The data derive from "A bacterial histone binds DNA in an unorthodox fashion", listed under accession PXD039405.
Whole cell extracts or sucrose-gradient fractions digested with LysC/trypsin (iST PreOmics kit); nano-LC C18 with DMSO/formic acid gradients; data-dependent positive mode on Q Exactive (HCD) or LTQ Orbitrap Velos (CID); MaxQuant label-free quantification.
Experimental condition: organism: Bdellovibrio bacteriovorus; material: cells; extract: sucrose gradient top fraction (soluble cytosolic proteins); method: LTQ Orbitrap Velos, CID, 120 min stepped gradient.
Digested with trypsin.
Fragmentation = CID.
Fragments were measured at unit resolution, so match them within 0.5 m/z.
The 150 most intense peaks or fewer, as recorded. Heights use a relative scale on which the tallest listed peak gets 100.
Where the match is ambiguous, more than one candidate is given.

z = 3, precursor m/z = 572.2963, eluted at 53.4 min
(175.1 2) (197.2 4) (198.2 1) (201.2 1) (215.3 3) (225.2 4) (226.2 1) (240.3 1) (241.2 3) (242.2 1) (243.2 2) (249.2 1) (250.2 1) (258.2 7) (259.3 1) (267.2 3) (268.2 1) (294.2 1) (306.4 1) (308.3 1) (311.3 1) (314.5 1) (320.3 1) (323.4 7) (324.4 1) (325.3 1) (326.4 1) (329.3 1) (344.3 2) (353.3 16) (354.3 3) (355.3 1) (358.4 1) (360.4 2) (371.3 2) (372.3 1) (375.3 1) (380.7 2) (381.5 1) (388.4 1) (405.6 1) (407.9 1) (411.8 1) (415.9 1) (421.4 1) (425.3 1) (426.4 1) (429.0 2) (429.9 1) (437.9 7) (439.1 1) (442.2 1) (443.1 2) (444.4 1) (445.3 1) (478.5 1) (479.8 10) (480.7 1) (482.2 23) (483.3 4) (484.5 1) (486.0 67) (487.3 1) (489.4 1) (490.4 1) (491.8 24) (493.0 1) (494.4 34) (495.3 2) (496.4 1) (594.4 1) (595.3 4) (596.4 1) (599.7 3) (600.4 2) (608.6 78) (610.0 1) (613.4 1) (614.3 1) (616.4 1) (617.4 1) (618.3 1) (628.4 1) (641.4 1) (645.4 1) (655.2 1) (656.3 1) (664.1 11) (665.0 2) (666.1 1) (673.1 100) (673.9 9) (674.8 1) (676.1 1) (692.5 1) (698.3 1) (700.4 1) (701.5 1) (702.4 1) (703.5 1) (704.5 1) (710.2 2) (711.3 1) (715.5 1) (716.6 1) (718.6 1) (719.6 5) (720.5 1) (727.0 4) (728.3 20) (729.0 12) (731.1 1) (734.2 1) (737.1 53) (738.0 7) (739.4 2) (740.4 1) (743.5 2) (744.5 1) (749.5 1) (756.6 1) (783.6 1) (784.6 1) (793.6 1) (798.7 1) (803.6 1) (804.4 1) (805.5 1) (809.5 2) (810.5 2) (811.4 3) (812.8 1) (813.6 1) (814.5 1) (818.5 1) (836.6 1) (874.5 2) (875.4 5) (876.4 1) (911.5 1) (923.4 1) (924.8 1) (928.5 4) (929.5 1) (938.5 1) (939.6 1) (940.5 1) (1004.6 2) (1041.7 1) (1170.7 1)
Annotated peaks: y1 175.1, y5++ 323.4, y7 874.5, y7++ 437.9, y8++ 494.4, y10++ 608.6, y11++ 673.1, y12++ 737.1, y12+++ 491.8, b3 371.3, b6 728.3, y6-NH3 743.5, y11-H2O++ 664.1, b2-H2O 225.2, b3-H2O 353.3, b4-H2O 482.2, b5-H2O 595.3, a2 215.3, b5-H2O isotope 596.4, y6-NH3 isotope 744.5
Plausible peptides: {"EIQEIDLNDREGKR": 0.99}
Mods: none; Formula: C70H119N23O27; Error: +1.5 ppm; Backbone bonds with an ion: 7 of 13; Source protein: Uncharacterized protein (Bd1184, Q6MNQ6); Residues: 164-177; Taxon: Bdellovibrio bacteriovorus; Order not fixed by the main ion series: E1-I2, I5-D6, N8-D9, R10-K13